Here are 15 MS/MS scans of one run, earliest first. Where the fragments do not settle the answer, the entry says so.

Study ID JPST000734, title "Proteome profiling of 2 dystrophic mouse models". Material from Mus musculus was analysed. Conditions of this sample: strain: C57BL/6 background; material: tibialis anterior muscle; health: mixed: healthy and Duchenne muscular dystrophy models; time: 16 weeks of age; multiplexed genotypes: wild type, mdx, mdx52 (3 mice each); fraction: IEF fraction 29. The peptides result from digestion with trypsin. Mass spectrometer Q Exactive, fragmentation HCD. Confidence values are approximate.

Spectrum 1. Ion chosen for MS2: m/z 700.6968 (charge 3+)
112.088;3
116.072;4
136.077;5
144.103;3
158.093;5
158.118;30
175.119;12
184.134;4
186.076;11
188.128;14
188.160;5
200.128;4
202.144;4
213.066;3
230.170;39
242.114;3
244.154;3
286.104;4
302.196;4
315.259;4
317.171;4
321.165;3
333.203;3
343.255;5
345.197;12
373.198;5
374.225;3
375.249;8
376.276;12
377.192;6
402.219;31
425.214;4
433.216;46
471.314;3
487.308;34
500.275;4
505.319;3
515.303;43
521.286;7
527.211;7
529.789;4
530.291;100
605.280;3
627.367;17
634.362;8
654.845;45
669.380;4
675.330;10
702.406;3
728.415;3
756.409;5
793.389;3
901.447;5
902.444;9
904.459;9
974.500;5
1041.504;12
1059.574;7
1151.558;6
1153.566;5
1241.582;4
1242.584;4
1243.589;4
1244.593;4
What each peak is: 175.119: y1 +R; 433.216: y5; 1059.574: y9; 530.291: y9(2+); 793.389: y15(2+); 345.197: b1 +[TMT6plex]-D; 402.219: b2 +G; 515.303: b3 +I; 669.380: b5 +PG; 756.409: b6 +S; 1041.504: b9 +P[Oxidation]GD; 158.093: y1-NH3; 521.286: y9-H2O(2+); 374.225: a2; 487.308: a3; 728.415: a6; 242.114: int PGS; 286.104: int P[Oxidation]GD; 527.211: int PGSP[Oxidation]GD; 627.367: int DPGK[TMT6plex]; 112.088: Imm-R-NH3; 230.170: intact tag
Likeliest peptide: [TMT6plex]-DGIPGSP[Oxidation]GDPGK[TMT6plex]DGGSGR 40%

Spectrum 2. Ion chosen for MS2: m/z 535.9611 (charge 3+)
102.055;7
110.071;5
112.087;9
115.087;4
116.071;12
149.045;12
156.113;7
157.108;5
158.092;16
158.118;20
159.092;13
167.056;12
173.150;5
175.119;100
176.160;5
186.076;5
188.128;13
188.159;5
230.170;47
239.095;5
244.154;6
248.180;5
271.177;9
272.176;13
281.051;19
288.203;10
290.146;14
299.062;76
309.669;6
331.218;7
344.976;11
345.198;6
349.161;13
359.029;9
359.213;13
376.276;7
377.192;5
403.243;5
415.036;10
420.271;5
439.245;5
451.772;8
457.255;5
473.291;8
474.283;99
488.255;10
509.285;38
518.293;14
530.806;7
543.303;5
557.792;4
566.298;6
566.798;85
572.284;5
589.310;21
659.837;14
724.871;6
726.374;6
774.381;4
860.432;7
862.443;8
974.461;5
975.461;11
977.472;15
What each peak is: 175.119: y1 +R; 288.203: y2 +I; 474.283: y3 +W; 589.310: y4 +N[Deamidated]; 359.213: b1 +[TMT6plex]-E; 488.255: b2 +E; 451.772: b4(2+) +GK[TMT6plex]; 509.285: b5(2+) +D; 566.798: b6(2+) +N[Deamidated]; 659.837: b7(2+) +W; 157.108: y1-H2O; 158.092: y1-NH3; 271.177: y2-NH3; 457.255: y3-NH3; 572.284: y4-NH3; 557.792: b6-H2O(2+); 331.218: a1; 473.291: int K[TMT6plex]D; 102.055: Imm-E; 112.087: Imm-R-NH3; 159.092: Imm-W; 230.170: intact tag
Likeliest peptide: [TMT6plex]-EEGK[TMT6plex]DN[Deamidated]WIR 99%

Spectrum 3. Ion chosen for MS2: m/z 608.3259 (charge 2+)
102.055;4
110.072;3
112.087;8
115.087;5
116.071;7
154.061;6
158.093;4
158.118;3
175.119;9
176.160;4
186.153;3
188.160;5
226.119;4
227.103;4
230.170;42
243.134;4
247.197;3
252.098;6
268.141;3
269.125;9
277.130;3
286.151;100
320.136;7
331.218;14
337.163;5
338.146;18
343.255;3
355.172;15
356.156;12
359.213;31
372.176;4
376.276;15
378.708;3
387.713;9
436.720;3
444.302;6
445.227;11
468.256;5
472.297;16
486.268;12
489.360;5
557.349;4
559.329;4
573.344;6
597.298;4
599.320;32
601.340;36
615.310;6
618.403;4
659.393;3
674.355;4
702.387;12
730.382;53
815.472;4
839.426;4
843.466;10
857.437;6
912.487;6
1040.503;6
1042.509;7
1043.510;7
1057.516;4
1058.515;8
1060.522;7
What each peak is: 175.119: y1 +R; 286.151: y2 +E[Dehydrated]; 486.268: y4 +IS; 615.310: y5 +E; 857.437: y7 +LE; 359.213: b1 +[TMT6plex]-E; 472.297: b2 +L; 601.340: b3 +E; 730.382: b4 +E; 843.466: b5 +I; 158.093: y1-NH3; 268.141: y2-H2O; 269.125: y2-NH3; 355.172: y3-H2O; 356.156: y3-NH3; 468.256: y4-H2O; 597.298: y5-H2O; 839.426: y7-H2O; 912.487: b6-H2O; 331.218: a1; 444.302: a2; 573.344: a3; 702.387: a4; 815.472: a5; 599.320: prec-H2O(2+); 243.134: int LE; 372.176: int LEE; 102.055: Imm-E; 112.087: Imm-R-NH3; 230.170: intact tag
Likeliest peptide: [TMT6plex]-ELEEISE[Dehydrated]R 45%; [TMT6plex]-ELEELSE[Dehydrated]R 45%
I/L variants: identical fragment masses.

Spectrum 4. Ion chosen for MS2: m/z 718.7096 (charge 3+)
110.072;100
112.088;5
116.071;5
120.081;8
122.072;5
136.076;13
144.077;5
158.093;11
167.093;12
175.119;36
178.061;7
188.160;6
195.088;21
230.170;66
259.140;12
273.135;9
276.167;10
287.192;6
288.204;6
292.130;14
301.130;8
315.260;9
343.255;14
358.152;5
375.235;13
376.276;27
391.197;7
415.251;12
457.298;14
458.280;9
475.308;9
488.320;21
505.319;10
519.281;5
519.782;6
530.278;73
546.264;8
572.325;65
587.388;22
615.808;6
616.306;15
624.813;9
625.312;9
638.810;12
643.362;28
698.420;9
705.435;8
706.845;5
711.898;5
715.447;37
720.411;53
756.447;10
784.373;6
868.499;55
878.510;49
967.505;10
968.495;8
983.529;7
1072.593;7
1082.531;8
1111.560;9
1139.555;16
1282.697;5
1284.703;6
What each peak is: 175.119: y1 +R; 276.167: y2 +T; 375.235: y3 +V; 488.320: y4 +I; 587.388: y5 +V; 715.447: y6 +Q; 878.510: y7 +Y; 1072.593: y9 +GH; 287.192: b1 +[TMT6plex]-G; 415.251: b2 +Q; 530.278: b3 +D; 643.362: b4 +L; 756.447: b5 +I; 968.495: b7 +DN[Ammonia-loss]; 1082.531: b8 +N; 1139.555: b9 +G; 638.810: b10(2+) +H; 784.373: b12(2+) +YQ; 158.093: y1-NH3; 259.140: y2-NH3; 698.420: y6-NH3; 1111.560: a9; 167.093: int GH-CO; 195.088: int GH; 273.135: int HY-CO; 292.130: int YQ; 301.130: int HY; 358.152: int GHY; 391.197: int YQV; 110.072: Imm-H; 112.088: Imm-R-NH3; 136.076: Imm-Y; 230.170: intact tag
Likeliest peptide: [TMT6plex]-GQDLIDN[Ammonia-loss]NGHYQVIVTR 55%; [TMT6plex]-GQDLIDNN[Ammonia-loss]GHYQVIVTR 20%
Same sequence; the site is what is uncertain.

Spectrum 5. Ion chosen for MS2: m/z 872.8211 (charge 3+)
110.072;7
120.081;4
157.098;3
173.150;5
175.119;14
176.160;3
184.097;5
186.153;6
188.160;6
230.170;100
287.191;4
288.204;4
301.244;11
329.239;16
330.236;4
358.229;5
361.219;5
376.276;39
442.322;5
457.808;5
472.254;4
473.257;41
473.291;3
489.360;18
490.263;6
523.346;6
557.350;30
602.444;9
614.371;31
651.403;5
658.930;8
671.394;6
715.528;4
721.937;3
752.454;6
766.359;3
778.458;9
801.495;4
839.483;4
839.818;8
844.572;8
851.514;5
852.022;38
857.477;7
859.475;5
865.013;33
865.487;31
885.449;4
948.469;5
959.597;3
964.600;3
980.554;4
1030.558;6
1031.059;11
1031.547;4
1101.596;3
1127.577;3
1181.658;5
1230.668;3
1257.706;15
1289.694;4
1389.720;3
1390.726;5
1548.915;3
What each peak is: 175.119: y1 +R; 361.219: y3 +VS; 490.263: y4 +E; 948.469: y7 +TK[Succinyl]E; 1389.720: y11; 1030.558: y15(2+); 329.239: b1 +[TMT6plex]-V; 442.322: b2 +I; 557.350: b3 +D; 457.808: b4(2+) +K[TMT6plex]; 614.371: b7(2+) +PTD; 778.458: b10(2+) +TLN; 472.254: y4-H2O; 301.244: a1; 671.394: int DK[TMT6plex]PT; 230.170: intact tag; 1031.059: y15(2+) M+1; 1390.726: y11 M+1
Likeliest peptide: [TMT6plex]-VIDK[TMT6plex]PTDTLNITK[Succinyl]EEVSR 85%

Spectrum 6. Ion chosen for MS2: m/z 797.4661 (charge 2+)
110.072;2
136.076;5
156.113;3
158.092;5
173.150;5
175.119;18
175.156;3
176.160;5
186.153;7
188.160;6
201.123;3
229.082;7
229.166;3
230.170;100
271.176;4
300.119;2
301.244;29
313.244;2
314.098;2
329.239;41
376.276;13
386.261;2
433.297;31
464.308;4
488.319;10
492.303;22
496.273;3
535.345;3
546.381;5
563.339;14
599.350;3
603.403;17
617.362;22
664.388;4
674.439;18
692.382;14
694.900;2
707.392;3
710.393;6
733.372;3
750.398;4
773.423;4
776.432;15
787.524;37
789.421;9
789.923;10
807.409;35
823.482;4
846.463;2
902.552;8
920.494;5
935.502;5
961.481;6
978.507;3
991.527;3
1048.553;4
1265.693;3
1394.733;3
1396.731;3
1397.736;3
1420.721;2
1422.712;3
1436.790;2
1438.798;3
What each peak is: 376.276: y1 +K[TMT6plex]; 433.297: y2 +G; 546.381: y3 +I; 603.403: y4 +G; 674.439: y5 +A; 787.524: y6 +I; 902.552: y7 +N[Deamidated]; 1265.693: y10 +YAE; 329.239: b1 +[TMT6plex]-V; 492.303: b2 +Y; 563.339: b3 +A; 692.382: b4 +E; 807.409: b5 +N[Deamidated]; 920.494: b6 +I; 991.527: b7 +A; 1048.553: b8 +G; 301.244: a1; 464.308: a2; 535.345: a3; 664.388: a4; 136.076: Imm-Y; 230.170: intact tag
Likeliest peptide: [TMT6plex]-VYAEN[Deamidated]IAGIGK[TMT6plex] 99%

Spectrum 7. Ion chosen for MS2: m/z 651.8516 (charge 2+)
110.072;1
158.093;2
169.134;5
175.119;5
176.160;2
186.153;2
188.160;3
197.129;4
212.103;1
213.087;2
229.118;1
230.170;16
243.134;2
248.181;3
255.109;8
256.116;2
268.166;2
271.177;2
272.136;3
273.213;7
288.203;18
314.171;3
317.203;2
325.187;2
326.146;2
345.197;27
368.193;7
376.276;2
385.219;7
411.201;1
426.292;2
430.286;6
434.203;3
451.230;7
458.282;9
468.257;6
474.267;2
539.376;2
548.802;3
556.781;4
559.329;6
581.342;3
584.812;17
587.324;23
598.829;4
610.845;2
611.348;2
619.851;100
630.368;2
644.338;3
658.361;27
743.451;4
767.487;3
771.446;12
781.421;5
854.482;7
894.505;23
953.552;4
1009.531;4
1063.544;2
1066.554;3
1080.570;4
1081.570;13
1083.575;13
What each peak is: 175.119: y1 +R; 272.136: y2 +D[Dehydrated]; 385.219: y3 +L; 345.197: b1 +[TMT6plex]-D; 458.282: b2 +L; 587.324: b3 +E; 658.361: b4 +A; 771.446: b5 +L; 158.093: y1-NH3; 255.109: y2-NH3; 368.193: y3-NH3; 468.257: y4-CH4SO; 581.342: y5-CH4SO; 314.171: y5-H2O(2+); 781.421: y7-CH4SO; 894.505: y8-CH4SO; 854.482: b6-CH4SO; 317.203: a1; 430.286: a2; 559.329: a3; 630.368: a4; 743.451: a5; 619.851: prec-CH4SO(2+); 230.170: intact tag
Likeliest peptide: [TMT6plex]-DLEALM[Oxidation]LD[Dehydrated]R 90%

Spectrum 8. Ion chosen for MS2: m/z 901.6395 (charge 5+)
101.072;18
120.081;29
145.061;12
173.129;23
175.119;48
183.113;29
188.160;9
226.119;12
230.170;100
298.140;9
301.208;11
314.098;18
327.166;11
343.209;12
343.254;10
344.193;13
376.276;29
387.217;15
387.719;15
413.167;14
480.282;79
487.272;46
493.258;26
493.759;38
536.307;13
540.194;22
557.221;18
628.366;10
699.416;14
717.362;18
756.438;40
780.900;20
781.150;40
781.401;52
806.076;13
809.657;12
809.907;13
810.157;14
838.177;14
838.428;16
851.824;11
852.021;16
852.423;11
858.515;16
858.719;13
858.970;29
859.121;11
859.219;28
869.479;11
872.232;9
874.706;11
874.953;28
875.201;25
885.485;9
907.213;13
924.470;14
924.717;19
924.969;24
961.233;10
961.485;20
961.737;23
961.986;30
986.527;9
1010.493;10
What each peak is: 175.119: y1 +R; 699.416: y6; 756.438: y7 +G; 885.485: y8 +E; 986.527: y9 +T; 120.081: Imm-F; 230.170: intact tag
Likeliest peptide: [TMT6plex]-TVMDDFAQ[Deamidated]FLDTC[Carbamidomethyl]C[Carbamidomethyl]K[TMT6plex]AADK[TMT6plex]DTC[Carbamidomethyl]FSTEGPNLVTR at M+2 40%; [TMT6plex]-TVMDDFAQFLDTC[Carbamidomethyl]C[Carbamidomethyl]K[TMT6plex]AADK[TMT6plex]DTC[Carbamidomethyl]FSTEGPNLVTR at M+3 15%
The 1 Da shift has two readings: isotope or deamidation.

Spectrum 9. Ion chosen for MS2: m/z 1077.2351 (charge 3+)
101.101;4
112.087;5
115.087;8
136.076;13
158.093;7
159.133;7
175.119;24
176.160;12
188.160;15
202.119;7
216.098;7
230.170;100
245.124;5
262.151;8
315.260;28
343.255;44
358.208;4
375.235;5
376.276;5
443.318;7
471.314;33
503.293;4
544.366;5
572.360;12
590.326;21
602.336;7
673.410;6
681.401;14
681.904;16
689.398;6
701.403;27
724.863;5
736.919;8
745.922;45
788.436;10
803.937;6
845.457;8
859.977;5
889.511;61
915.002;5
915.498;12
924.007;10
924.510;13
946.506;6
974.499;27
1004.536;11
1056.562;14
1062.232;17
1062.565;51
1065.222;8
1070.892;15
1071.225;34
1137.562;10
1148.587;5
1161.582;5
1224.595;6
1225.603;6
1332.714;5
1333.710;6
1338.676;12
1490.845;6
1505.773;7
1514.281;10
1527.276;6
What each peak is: 175.119: y1 +R; 262.151: y2 +S; 375.235: y3 +L; 503.293: y4 +Q; 590.326: y5 +S; 689.398: y6 +V; 889.511: y8 +SL; 1004.536: y9 +D; 681.401: y10(2+) +K[TMT6plex]; 1490.845: y11 +E; 745.922: y11(2+); 859.977: y13(2+) +LD; 343.255: b1 +[TMT6plex]-L; 471.314: b2 +Q; 572.360: b3 +T; 701.403: b4 +E; 788.436: b5 +S; 845.457: b6 +G; 974.499: b7 +E; 1137.562: b8 +Y; 1224.595: b9 +S; 1527.276: b23(2+); 158.093: y1-NH3; 245.124: y2-NH3; 358.208: y3-NH3; 736.919: y11-H2O(2+); 915.498: y14-H2O(2+); 1161.582: b16-NH3(2+); 315.260: a1; 443.318: a2; 544.366: a3; 673.410: a4; 946.506: a7; 1070.892: prec-NH3(3+); 216.098: int SQ; 602.336: int DEK[TMT6plex]; 112.087: Imm-R-NH3; 136.076: Imm-Y; 230.170: intact tag; 681.904: y10(2+) M+1; 1071.225: prec-NH3(3+) M+1; 1225.603: b9 M+1
Likeliest peptide: [TMT6plex]-LQTESGEYSRQ[Deamidated]LDEK[TMT6plex]DSLVSQLSR at M+2 75%; [TMT6plex]-LQTESGEYSRQLDEK[TMT6plex]DSLVSQLSR at M+3 15%
The 1 Da shift has two readings: isotope or deamidation.

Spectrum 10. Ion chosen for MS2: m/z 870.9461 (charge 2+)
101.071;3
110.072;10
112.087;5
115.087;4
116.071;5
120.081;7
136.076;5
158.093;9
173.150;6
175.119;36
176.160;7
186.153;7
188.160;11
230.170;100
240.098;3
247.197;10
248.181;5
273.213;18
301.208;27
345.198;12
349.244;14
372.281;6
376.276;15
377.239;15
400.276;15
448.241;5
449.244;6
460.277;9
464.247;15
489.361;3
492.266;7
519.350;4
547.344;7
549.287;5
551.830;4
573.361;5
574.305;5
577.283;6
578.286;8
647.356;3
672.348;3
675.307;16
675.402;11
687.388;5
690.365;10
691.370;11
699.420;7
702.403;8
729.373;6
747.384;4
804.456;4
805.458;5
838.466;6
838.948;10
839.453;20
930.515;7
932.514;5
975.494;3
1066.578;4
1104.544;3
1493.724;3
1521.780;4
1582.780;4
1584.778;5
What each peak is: 175.119: y1 +R; 675.307: y5; 301.208: b1 +[TMT6plex]-A; 400.276: b2 +V; 547.344: b3 +F; 675.402: b4 +Q; 838.466: b5 +Y; 1066.578: b7 +ID; 158.093: y1-NH3; 273.213: a1; 372.281: a2; 519.350: a3; 101.071: Imm-Q; 112.087: Imm-R-NH3; 120.081: Imm-F; 136.076: Imm-Y; 230.170: intact tag
Likeliest peptide: [TMT6plex]-AVFQYIDE[Methyl]NQDR 70%; [TMT6plex]-AVFQYIDENQD[Methyl]R 15%
Same sequence; the site is what is uncertain.

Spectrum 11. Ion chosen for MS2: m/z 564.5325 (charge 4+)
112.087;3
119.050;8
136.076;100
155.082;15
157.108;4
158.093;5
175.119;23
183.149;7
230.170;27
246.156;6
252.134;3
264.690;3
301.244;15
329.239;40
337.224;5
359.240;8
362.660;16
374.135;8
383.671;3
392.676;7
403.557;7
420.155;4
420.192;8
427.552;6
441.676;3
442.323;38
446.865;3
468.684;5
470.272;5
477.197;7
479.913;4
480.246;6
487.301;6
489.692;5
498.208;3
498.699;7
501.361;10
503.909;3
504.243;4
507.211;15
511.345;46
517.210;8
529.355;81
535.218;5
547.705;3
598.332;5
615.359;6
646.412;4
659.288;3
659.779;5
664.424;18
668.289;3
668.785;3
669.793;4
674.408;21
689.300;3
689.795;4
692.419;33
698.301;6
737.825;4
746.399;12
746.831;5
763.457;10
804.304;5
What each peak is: 175.119: y1 +R; 246.156: y2 +A; 359.240: y3 +L; 487.301: y4 +Q; 615.359: y5 +Q; 746.399: y6 +M; 507.211: y8(2+) +ND[Cation:Ca]; 669.793: y11(2+) +PLD; 698.301: y12(2+) +G; 746.831: y13(2+) +P; 329.239: b1 +[TMT6plex]-V; 442.323: b2 +L; 529.355: b3 +S; 692.419: b4 +Y; 763.457: b5 +A; 157.108: y1-H2O; 158.093: y1-NH3; 470.272: y4-NH3; 598.332: y5-NH3; 441.676: y7-NH3(2+); 498.208: y8-H2O(2+); 498.699: y8-NH3(2+); 689.300: y12-H2O(2+); 689.795: y12-NH3(2+); 737.825: y13-H2O(2+); 511.345: b3-H2O; 674.408: b4-H2O; 301.244: a1; 501.361: a3; 664.424: a4; 155.082: int PG; 252.134: int PGP; 480.246: int PGPLD; 112.087: Imm-R-NH3; 136.076: Imm-Y; 230.170: intact tag
Likeliest peptide: [TMT6plex]-VLSYAPGPLDNDMQQLAR with a calcium ion in place of two protons (+37.947 Da) (unlocalised) 90%

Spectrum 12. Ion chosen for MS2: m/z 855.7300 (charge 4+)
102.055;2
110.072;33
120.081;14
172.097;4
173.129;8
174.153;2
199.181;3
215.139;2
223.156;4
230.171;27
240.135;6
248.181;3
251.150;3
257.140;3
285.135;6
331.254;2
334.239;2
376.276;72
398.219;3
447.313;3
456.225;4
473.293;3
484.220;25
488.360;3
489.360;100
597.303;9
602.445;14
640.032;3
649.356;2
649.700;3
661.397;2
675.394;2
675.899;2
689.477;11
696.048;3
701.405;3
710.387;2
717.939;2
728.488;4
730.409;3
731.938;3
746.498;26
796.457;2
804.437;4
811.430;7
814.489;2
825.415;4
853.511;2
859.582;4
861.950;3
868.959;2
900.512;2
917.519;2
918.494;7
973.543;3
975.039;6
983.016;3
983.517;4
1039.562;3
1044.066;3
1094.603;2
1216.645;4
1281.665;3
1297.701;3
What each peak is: 376.276: y1 +K[TMT6plex]; 489.360: y2 +L; 602.445: y3 +I; 689.477: y4 +S; 746.498: y5 +G; 859.582: y6 +L; 1297.701: b8; 649.356: b8(2+); 973.543: b12(2+); 1094.603: b14(2+) +IE; 1216.645: b16(2+) +ED; 811.430: b16(3+); 728.488: y5-H2O; 223.156: int HI-CO; 251.150: int HI; 257.140: int FH-CO; 285.135: int FH; 398.219: int FHI; 473.293: int DK[TMT6plex]; 701.405: int K[Succinyl]DK[TMT6plex]; 102.055: Imm-E; 110.072: Imm-H; 120.081: Imm-F; 230.171: intact tag
Likeliest peptide: [TMT6plex]-VFHILDK[Succinyl]DK[TMT6plex]SGFIEEDELGSILK[TMT6plex] 35%

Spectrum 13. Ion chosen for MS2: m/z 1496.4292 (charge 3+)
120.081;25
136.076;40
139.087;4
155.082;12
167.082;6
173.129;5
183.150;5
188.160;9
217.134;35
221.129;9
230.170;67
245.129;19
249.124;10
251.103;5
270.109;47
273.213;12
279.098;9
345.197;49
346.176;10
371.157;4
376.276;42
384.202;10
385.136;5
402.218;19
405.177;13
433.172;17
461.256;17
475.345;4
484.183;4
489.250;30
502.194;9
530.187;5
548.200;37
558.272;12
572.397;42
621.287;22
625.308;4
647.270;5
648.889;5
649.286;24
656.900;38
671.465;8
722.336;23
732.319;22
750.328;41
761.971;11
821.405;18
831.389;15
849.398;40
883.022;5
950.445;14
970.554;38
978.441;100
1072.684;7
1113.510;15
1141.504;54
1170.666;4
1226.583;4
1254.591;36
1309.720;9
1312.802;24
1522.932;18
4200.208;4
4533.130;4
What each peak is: 376.276: y1 +K[TMT6plex]; 475.345: y2 +V; 572.397: y3 +P; 671.465: y4 +V; 1312.802: y10; 656.900: y10(2+); 1522.932: y12 +PI; 761.971: y12(2+); 883.022: y15(2+) +GGQ; 1170.666: y20(2+); 1309.720: y22(2+) +YD; 345.197: b1 +[TMT6plex]-D; 402.218: b2 +G; 489.250: b3 +S; 649.286: b4 +C[Carbamidomethyl]; 750.328: b5 +T; 849.398: b6 +V; 978.441: b7 +E; 1141.504: b8 +Y; 1254.591: b9 +I; 732.319: b5-H2O; 831.389: b6-H2O; 461.256: a3; 621.287: a4; 722.336: a5; 821.405: a6; 950.445: a7; 1113.510: a8; 155.082: int PG; 217.134: int PF-CO; 221.129: int FT-CO; 245.129: int PF; 249.124: int FT; 251.103: int DY-CO; 270.109: int PGD; 279.098: int DY; 346.176: int PFT; 371.157: int TPGD; 433.172: int PGDY; 548.200: int PGDYD; 647.270: int PGDYDV; 120.081: Imm-F; 136.076: Imm-Y; 230.170: intact tag
Likeliest peptide: [TMT6plex]-DGSC[Carbamidomethyl]TVEYIPFTPGDYDVN[Deamidated]ITFGGQPIPGSPFRVPVK[TMT6plex] at M+1 85%

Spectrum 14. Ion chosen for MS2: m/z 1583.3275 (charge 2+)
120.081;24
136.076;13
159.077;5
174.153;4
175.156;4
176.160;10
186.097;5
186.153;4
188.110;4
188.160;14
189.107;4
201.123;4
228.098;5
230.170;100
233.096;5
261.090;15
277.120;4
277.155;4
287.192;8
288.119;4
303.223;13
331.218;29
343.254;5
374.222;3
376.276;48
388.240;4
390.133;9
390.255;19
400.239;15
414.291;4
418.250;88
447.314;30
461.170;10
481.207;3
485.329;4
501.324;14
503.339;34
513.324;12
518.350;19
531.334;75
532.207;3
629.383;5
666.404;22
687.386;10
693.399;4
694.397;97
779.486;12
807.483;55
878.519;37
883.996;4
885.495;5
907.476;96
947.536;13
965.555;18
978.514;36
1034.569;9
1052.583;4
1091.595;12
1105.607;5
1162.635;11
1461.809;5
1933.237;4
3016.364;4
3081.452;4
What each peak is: 376.276: y1 +K[TMT6plex]; 447.314: y2 +A; 518.350: y3 +A; 907.476: y6 +PM[Dioxidation]E; 978.514: y7 +A; 1091.595: y8 +L; 1162.635: y9 +A; 331.218: b1 +[TMT6plex]-T; 418.250: b2 +S; 531.334: b3 +L; 694.397: b4 +Y; 807.483: b5 +L; 878.519: b6 +A; 965.555: b7 +S; 1052.583: b8 +S; 501.324: y3-NH3; 629.383: y4-H2O; 400.239: b2-H2O; 513.324: b3-H2O; 947.536: b7-H2O; 1034.569: b8-H2O; 1105.607: b9-H2O; 303.223: a1; 390.255: a2; 503.339: a3; 666.404: a4; 779.486: a5; 159.077: int AS; 201.123: int SL; 233.096: int PM[Dioxidation]-CO; 261.090: int PM[Dioxidation]; 277.120: int EF; 277.155: int LY; 288.119: int SAE; 390.133: int PM[Dioxidation]E; 461.170: int APM[Dioxidation]E; 481.207: int FFAD; 532.207: int PM[Dioxidation]EAA; 120.081: Imm-F; 136.076: Imm-Y; 230.170: intact tag
Likeliest peptide: [TMT6plex]-TSLYLASSASAEFFADIALAPM[Dioxidation]EAAK[TMT6plex] 85%

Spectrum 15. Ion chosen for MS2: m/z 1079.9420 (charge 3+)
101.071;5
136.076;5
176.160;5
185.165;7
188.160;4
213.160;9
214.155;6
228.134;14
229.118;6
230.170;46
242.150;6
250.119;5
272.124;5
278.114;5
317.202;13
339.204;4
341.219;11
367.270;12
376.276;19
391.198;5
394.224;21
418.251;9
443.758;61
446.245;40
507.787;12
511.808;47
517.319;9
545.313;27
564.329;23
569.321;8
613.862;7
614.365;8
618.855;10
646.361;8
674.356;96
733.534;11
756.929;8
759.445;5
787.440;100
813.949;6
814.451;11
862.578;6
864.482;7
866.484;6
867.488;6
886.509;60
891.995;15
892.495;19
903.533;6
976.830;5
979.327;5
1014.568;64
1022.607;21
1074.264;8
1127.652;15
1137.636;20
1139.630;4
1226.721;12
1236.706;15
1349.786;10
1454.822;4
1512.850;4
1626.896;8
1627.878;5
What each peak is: 376.276: y1 +K[TMT6plex]; 733.534: y2 +K[TMT6plex]; 367.270: y2(2+); 862.578: y3 +E; 1022.607: y4 +C[Carbamidomethyl]; 511.808: y4(2+); 1137.636: y5 +D; 569.321: y5(2+); 1236.706: y6 +V; 618.855: y6(2+); 1349.786: y7 +L; 1512.850: y8 +Y; 756.929: y8(2+); 1626.896: y9 +N; 813.949: y9(2+); 891.995: y11(2+) +GV; 317.202: b1 +[TMT6plex]-S; 446.245: b2 +E; 545.313: b3 +V; 674.356: b4 +E; 787.440: b5 +L; 886.509: b6 +V; 1014.568: b7 +Q; 1127.652: b8 +I; 1226.721: b9 +V; 1454.822: b11 +ID; 418.251: a2; 517.319: a3; 646.361: a4; 759.445: a5; 185.165: int LV-CO; 213.160: int LV; 214.155: int QI-CO; 228.134: int VQ; 229.118: int EV; 242.150: int QI; 250.119: int NY-CO; 272.124: int DGV; 278.114: int NY; 341.219: int LVQ; 391.198: int NYL; 101.071: Imm-Q; 136.076: Imm-Y; 230.170: intact tag; 814.451: y9(2+) M+1; 892.495: y11(2+) M+1
Likeliest peptide: [TMT6plex]-SEVELVQIVIDGVNYLVDC[Carbamidomethyl]EK[TMT6plex]K[TMT6plex] at M+1 90%